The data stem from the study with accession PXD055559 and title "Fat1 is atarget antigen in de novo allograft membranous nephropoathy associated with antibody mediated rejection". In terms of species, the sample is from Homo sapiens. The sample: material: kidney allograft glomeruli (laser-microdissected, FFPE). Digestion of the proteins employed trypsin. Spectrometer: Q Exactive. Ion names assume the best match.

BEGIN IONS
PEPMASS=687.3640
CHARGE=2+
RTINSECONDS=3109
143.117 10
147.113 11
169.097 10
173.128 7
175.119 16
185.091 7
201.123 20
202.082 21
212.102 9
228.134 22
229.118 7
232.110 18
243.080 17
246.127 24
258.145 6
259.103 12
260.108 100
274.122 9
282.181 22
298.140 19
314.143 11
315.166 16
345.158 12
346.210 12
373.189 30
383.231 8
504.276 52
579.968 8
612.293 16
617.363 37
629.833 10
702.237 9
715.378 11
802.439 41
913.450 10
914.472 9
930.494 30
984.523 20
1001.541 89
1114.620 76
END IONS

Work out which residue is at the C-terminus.
Lysine, symbol K.

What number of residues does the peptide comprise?
A total of 13 residues.

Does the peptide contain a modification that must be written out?
Affirmative: carbamidomethylation on C2.

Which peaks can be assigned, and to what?
147.113 = y1 +K; 346.210 = y3 +AQ; 504.276 = y5 +GT; 617.363 = y6 +L; 802.439 = y8 +NA; 930.494 = y9 +Q; 1001.541 = y10 +A; 1114.620 = y11 +L; 260.108 = b2 +VC[Carbamidomethyl]; 373.189 = b3 +L; 258.145 = y2-17; 984.523 = y10-17; 232.110 = a2; 246.127 = int C[Carbamidomethyl]L-28; 274.122 = int C[Carbamidomethyl]L; 314.143 = int AQN; 345.158 = int C[Carbamidomethyl]LA

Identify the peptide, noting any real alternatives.
VC[Carbamidomethyl]LAQNALGTAQK - 0.99